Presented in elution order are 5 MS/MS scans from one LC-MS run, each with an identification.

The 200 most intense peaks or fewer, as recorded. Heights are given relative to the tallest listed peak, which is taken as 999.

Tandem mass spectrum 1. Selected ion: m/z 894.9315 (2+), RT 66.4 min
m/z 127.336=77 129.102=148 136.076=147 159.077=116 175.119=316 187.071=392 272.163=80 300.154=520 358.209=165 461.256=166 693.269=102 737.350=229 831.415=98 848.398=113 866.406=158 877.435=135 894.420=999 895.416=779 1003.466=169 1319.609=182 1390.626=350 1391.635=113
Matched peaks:
- 175.119: y1
- 737.350: y6
- 866.406: y7
- 1003.466: y8
- 1319.609: y11
- 1390.626: y12
- 187.071: b2
- 300.154: b3
- 848.398: y7-H2O
- 159.077: a2
- 272.163: a3
- 136.076: Y immonium
- 1391.635: y12 M+1
Sequence: DALVASTQHEAEYAQR [99%]

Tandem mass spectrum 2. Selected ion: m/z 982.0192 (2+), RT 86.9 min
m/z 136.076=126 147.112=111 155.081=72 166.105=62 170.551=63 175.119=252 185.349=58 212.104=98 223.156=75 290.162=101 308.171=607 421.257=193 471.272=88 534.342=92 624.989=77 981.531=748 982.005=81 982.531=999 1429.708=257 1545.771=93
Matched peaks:
- 147.112: y1
- 1429.708: y14
- 308.171: b3
- 421.257: b4
- 534.342: b5
- 1545.771: b15
- 290.162: b3-H2O
Sequence: GLHLLPEDRDAEAAGVTAK [90%]

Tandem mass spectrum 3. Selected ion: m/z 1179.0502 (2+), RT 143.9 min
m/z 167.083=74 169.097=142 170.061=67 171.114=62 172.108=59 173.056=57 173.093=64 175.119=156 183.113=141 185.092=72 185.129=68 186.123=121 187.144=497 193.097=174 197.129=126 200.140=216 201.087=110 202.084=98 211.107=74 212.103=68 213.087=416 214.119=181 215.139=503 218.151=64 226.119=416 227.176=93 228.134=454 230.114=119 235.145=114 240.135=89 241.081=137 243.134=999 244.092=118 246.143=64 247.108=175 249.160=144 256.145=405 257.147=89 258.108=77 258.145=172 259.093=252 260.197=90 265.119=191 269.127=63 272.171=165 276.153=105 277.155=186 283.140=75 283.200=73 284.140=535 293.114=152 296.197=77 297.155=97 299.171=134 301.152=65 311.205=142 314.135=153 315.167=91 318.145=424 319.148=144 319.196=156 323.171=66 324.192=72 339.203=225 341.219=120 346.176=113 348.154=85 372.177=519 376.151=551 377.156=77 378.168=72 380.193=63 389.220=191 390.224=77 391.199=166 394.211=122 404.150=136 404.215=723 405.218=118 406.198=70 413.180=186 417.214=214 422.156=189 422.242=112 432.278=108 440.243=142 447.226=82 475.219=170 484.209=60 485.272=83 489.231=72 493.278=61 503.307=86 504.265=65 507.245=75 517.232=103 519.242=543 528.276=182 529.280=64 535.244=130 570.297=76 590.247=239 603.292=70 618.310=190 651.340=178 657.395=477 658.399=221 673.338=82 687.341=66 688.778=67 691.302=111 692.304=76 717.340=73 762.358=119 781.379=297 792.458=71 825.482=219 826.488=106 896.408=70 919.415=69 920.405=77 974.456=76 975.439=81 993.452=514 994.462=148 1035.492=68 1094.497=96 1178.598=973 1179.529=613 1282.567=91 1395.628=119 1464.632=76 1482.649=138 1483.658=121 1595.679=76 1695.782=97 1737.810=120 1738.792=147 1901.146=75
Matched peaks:
- 276.153: y2
- 404.215: y4
- 519.242: y5
- 618.310: y6
- 781.379: y7
- 896.408: y8
- 993.452: y9
- 1094.497: y10
- 1282.567: y12
- 1482.649: y14
- 243.134: b2
- 372.177: b3
- 535.244: b4
- 762.358: b6
- 258.145: y2-H2O
- 975.439: y9-H2O
- 1464.632: y14-H2O
- 517.232: b4-H2O
- 215.139: a2
- 507.245: a4
- 244.092: int. DGA
- 258.108: int. AEG
- 299.171: int. NLA
- 314.135: int. TPD
- 341.219: int. LNL
- 376.151: int. PDY
- 378.168: int. DYV
- 391.199: int. YLN
- 406.198: int. EYL
- 422.156: int. EEY
- 475.219: int. PDYV
- 590.247: int. PDYVD
- 377.156: int. PDY M+1
- 405.218: y4 M+1
- 994.462: y9 M+1
- 1483.658: y14 M+1
Sequence: LEEYLNLAEGMTPDYVDGAEK [99%]

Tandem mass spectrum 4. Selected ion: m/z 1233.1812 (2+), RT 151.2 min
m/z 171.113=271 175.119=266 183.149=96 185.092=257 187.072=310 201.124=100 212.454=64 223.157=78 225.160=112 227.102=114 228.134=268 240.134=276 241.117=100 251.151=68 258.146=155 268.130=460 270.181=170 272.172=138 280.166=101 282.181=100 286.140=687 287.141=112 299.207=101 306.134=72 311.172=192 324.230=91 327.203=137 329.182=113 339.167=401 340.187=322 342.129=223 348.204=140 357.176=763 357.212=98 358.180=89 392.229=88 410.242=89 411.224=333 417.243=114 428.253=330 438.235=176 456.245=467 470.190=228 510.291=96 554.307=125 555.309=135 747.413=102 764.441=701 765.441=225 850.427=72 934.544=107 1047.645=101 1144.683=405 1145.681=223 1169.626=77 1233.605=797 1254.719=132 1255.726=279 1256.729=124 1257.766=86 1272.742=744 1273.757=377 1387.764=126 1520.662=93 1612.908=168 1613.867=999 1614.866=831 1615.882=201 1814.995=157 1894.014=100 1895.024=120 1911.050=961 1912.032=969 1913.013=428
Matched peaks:
- 175.119: y1
- 417.243: y3
- 554.307: y4
- 764.441: y6
- 934.544: y8
- 1144.683: y10
- 1272.742: y11
- 1387.764: y12
- 1613.867: y14
- 1911.050: y17
- 187.072: b2
- 286.140: b3
- 357.176: b4
- 456.245: b5
- 555.309: b6
- 747.413: y6-NH3
- 1254.719: y11-H2O
- 1255.726: y11-NH3
- 268.130: b3-H2O
- 339.167: b4-H2O
- 438.235: b5-H2O
- 1894.014: b19-H2O
- 258.146: a3
- 329.182: a4
- 428.253: a5
- 171.113: int. VA
- 185.092: int. PS
- 201.124: int. SI
- 223.157: int. IH-CO
- 227.102: int. PE
- 228.134: int. GVA
- 251.151: int. IH
- 270.181: int. VAV
- 282.181: int. PLA
- 327.203: int. GVAV
- 340.187: int. IPE
- 342.129: int. PED
- 348.204: int. PIH
- 410.242: int. QPLA
- 470.190: int. PEDQ
- 287.141: b3 M+1
- 358.180: b4 M+1
- 765.441: y6 M+1
- 1145.681: y10 M+1
- 1256.729: y11-NH3 M+1
- 1614.866: y14 M+1
- 1615.882: y14 M+2
- 1895.024: b19-H2O M+1
Sequence: EGVAVVPSIPEDQPLAVPIHIER [99%]

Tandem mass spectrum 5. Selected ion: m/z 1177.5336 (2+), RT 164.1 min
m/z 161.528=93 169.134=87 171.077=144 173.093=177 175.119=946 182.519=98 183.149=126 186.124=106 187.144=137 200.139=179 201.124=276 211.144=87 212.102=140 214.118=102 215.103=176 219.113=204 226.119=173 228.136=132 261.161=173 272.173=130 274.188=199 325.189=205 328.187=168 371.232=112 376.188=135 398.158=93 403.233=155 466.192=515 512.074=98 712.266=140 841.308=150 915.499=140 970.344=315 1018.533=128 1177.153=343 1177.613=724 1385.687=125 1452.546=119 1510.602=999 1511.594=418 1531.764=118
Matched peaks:
- 175.119: y1
- 466.192: y3
- 712.266: y5
- 841.308: y6
- 970.344: y7
- 1510.602: y12
- 215.103: b2
- 328.187: b3
- 183.149: int. LP-CO
- 200.139: int. NL-CO
- 211.144: int. LP
- 212.102: int. PN
- 219.113: int. FA
- 228.136: int. NL
- 261.161: int. IF
- 325.189: int. NLP
- 376.188: int. DIF
- 403.233: int. IFAA
- 1511.594: y12 M+1
Sequence: VDIFAANLPNLTDEEMDMC[Carbamidomethyl]R [90%]

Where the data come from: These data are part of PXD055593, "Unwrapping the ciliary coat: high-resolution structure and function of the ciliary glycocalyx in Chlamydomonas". Source organism: Chlamydomonas reinhardtii. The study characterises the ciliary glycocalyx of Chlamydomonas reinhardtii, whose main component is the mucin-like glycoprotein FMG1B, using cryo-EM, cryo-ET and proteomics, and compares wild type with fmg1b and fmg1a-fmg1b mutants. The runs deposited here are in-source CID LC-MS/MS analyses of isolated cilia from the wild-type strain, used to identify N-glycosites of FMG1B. Enzyme: trypsin. Fragmentation was carried out by HCD, with Q Exactive HF as the instrument.